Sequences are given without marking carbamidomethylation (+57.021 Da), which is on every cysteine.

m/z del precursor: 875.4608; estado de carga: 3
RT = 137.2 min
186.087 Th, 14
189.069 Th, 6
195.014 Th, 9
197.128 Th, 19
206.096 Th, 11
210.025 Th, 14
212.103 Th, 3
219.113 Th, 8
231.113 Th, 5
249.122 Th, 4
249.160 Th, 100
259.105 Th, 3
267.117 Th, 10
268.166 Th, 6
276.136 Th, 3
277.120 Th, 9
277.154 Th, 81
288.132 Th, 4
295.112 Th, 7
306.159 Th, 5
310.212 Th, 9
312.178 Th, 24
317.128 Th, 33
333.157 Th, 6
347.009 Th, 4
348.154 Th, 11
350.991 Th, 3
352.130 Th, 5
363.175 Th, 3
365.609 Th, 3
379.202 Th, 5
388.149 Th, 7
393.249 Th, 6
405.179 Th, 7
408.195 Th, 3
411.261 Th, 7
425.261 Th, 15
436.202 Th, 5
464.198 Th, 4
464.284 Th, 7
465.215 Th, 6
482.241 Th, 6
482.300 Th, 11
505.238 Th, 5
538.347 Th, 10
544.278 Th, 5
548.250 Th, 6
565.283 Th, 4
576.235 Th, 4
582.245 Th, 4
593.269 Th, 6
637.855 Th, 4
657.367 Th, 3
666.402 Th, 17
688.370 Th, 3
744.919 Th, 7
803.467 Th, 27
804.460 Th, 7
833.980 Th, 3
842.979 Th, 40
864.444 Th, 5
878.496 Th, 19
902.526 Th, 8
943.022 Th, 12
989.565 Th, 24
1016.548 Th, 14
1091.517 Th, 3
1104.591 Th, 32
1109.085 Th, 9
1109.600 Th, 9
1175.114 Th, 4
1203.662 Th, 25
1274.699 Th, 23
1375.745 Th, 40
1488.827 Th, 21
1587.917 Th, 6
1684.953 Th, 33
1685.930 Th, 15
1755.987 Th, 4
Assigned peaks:
ion	m/z
y2	312.178
y3	425.261
y4	538.347
y5	666.402
y6	803.467
y7	902.526
y8	989.565
y9	1104.591
y10	1203.662
y11	1274.699
y11^2	637.855
y12	1375.745
y12^2	688.370
y13	1488.827
y13^2	744.919
y14	1587.917
y15	1684.953
y15^2	842.979
y16	1755.987
y16^2	878.496
y17^2	943.022
y18^2	1016.548
y20^2	1109.085
b2	277.154
b3	408.195
b4	465.215
b5	593.269
y15-18^2	833.980
a2	249.160
a5	565.283
internal GQ	186.087
internal MG	189.069
internal PV	197.128
internal FE-28	249.122
internal YM-28	267.117
internal APV	268.166
internal QF	276.136
internal FE	277.120
internal YM	295.112
internal PVL	310.212
internal MGQ	317.128
internal GQF	333.157
internal FEA	348.154
internal YMG	352.130
internal QFE	405.179
internal PVLT	411.261
internal MGQF	464.198
internal PVLTA	482.300
Candidate sequences: {"LYMGQFEAPVLTAVDSVHQLIHR": 0.99}
Modifications: none; Calculated monoisotopic mass: 2623.3581 Da; Error: +0.9 ppm; Intensity explained: 81%; Bonds covered: 20 of 22; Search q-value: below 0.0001; Order not fixed by the main ion series: L1-Y2, H22-R23

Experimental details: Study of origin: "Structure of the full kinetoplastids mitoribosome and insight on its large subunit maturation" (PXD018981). The study's record names Leishmania tarentolae and Trypanosoma cruzi cruzi. The peptides result from digestion with trypsin. MS2 spectra: HCD, acquired on Q Exactive.